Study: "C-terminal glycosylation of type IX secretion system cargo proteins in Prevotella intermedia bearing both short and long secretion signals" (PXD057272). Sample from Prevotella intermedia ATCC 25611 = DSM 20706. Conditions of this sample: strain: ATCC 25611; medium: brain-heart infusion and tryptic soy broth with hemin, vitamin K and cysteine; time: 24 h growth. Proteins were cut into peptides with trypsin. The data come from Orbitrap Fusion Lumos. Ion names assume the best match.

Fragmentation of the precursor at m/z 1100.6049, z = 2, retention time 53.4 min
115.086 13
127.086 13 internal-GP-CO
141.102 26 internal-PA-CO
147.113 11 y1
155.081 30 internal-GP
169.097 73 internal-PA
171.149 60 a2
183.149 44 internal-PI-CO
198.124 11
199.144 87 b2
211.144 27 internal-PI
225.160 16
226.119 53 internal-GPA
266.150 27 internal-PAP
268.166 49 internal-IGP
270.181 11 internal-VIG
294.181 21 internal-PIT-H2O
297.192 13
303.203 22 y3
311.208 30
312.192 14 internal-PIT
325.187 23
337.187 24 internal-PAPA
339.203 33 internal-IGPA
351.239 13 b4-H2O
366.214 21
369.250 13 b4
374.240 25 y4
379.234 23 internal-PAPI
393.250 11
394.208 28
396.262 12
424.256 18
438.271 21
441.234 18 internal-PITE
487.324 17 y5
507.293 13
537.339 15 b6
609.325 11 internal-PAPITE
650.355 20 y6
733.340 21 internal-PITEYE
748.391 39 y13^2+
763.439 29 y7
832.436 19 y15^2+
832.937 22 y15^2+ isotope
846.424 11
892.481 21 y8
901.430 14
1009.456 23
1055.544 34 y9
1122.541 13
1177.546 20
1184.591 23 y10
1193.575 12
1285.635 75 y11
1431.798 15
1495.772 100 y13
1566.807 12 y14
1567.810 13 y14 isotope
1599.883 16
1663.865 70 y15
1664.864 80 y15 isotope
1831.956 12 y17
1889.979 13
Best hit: VVIGPAPAPITEYELM(+31.99)IAGVK
Chance of being right: 0.90
Not ruled out: none found
Modifications: dioxidation on M16 | Calculated mass: 2199.1861 Da | Precursor mass error: +4.2 ppm | Share of listed intensity explained: 79% | Measured neutral mass: 2199.195 Da | Stretches of unproven order: I3-G4, P5-A6, P9-I10, G19-V20